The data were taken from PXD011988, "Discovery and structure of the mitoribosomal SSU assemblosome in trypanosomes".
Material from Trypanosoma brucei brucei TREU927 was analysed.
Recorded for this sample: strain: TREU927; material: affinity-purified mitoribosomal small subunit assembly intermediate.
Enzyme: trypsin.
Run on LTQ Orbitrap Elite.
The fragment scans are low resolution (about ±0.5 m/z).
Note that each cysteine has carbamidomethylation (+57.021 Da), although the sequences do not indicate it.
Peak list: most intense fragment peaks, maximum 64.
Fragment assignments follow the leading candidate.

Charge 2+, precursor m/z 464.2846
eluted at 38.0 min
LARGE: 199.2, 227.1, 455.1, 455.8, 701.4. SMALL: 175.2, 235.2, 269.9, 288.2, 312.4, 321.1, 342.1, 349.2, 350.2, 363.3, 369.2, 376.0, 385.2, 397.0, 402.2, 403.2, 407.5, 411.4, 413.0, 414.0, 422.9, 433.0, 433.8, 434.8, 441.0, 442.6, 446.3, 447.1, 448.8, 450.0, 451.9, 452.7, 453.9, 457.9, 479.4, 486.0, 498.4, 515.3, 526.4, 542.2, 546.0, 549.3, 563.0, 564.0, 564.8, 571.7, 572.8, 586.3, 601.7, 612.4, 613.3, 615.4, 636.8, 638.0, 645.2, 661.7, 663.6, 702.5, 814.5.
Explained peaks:
y1 175.2
a2 199.2
b2 227.1
y2 288.2
b3 342.1
y3 402.2
y3 iso1 403.2
precursor-H2O++ 455.1
y4 515.3
b5 526.4
y5 586.3
y6 701.4
y6 iso1 702.5
y7 814.5
Assignment: LLDALNLR
Reliability: 99%
Molecular formula: C41H74N12O12
Calculated mass: 926.5549 Da
Mass error: -0.3 ppm
Share of listed intensity explained: 54%
Source protein: Pentapeptide repeat-containing protein (Tb10.6k15.3060, Q38AK5)
Position in protein: 13-20
Organism: Trypanosoma brucei